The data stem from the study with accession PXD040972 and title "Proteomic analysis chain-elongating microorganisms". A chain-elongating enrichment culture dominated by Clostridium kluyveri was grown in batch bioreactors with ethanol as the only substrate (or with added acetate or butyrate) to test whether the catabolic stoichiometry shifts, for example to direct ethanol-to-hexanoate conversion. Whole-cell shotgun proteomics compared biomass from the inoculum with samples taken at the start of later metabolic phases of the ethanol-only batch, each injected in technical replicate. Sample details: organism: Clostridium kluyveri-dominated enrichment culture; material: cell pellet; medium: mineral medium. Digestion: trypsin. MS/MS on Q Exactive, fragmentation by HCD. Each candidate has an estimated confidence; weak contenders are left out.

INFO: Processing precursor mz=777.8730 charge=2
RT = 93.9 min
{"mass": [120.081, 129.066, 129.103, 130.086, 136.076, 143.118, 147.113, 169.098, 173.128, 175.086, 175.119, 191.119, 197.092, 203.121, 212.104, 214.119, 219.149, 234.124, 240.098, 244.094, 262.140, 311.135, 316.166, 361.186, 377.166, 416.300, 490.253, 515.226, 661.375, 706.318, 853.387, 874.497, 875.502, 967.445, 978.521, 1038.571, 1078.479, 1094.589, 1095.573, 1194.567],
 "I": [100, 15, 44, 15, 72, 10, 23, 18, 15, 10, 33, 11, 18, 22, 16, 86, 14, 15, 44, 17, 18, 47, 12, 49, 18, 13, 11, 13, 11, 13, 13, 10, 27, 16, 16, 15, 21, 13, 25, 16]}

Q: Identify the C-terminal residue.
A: Residue: lysine (K).

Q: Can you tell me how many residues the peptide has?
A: Peptide length = 13 residues.

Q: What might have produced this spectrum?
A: VNFVQNFTDIDDK
Estimated confidence: almost certain, 99%
Also possible: nothing close

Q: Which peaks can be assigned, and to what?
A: 120.081 F immonium, 129.103 y1-H2O, 130.086 y1-NH3, 147.113 y1, 197.092 b2-NH3, 214.119 b2, 262.140 y2, 361.186 b3, 377.166 y3, 490.253 y4, 706.318 y6, 853.387 y7, 967.445 y8, 1078.479 y9-NH3, 1194.567 y10

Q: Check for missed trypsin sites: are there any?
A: No, none.